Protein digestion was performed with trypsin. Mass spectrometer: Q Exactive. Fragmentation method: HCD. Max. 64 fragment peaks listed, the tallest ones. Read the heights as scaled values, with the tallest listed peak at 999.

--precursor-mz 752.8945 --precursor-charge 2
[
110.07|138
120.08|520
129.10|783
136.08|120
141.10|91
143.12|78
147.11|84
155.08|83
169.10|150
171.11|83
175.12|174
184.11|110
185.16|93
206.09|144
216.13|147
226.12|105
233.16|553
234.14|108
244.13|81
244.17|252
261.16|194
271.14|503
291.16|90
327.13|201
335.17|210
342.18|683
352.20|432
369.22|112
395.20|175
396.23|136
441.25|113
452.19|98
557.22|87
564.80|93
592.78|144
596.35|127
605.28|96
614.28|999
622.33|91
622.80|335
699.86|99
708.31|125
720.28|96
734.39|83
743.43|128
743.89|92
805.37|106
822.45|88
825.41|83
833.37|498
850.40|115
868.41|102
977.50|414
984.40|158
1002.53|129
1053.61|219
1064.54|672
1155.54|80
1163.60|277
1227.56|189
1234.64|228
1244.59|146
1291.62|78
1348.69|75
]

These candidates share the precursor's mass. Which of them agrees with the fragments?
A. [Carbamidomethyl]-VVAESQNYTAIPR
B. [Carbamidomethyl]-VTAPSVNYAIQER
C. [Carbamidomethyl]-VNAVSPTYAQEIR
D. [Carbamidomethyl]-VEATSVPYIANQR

C, which is [Carbamidomethyl]-VNAVSPTYAQEIR.

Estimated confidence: probable, 85%
Identified fragments:
129.10 → a1
136.08 → imm Y
175.12 → y1
271.14 → b2
342.18 → b3
441.25 → b4
743.89 → precursor-H2O^2
977.50 → y8
1064.54 → y9
1163.60 → y10
1234.64 → y11
1348.69 → y12